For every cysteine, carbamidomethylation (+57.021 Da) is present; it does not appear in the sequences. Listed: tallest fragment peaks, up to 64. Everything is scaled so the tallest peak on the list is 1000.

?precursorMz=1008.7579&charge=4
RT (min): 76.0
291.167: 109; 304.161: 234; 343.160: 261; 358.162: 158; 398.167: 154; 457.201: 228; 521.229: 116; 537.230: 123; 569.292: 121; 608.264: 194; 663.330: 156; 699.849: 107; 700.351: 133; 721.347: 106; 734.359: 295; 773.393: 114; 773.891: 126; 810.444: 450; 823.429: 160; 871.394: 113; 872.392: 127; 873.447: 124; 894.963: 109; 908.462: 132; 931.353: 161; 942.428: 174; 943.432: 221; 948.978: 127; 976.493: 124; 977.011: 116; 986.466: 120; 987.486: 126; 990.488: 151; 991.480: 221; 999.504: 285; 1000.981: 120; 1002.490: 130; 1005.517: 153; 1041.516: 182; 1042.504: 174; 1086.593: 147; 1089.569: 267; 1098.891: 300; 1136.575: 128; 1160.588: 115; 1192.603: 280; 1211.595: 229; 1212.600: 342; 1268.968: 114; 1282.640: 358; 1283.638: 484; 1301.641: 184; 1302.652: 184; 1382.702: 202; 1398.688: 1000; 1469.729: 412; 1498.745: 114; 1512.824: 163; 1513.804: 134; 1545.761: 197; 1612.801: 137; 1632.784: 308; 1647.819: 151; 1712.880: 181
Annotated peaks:
y3	291.167
b3	343.160
int DNPA	398.167
b4	457.201
b5-NH3	537.230
b6-NH3	608.264
y7	663.330
y14^2	699.849
y14^2 iso1	700.351
b7-NH3	721.347
y8	734.359
b17-H2O^2	943.432
b19-H2O^2	1042.504
y31^3	1098.891
b21^2	1136.575
y34^3	1192.603
y36^3	1268.968
b12-H2O	1283.638
b12	1301.641
b12 iso1	1302.652
y14	1398.688
y15	1469.729
y29-H2O^2	1545.761
y16	1632.784
y31^2	1647.819
Top candidate: NIDNPAIADIYTEHAHQVVVAKYAPSGFYIASGDISGK - 90%
Mods: none | Chemical formula: C182H275N47O57 | Calculated mass: 4031.0065 Da | Protein: WD repeat-containing protein 1 (Wdr1, O88342) | Measured neutral mass: 4031.002 Da | Stretches of unproven order: N1-I2, P5-I7, A8-T12, E13-A21, P25-I30, S32-I35, S36-K38

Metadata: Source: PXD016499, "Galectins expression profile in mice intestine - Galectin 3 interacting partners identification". The sample material stems from Mus musculus. Sample details: strain: C57BL/6; material: jejunum enterocytes. The peptides result from digestion with trypsin. Fragmentation was done with HCD.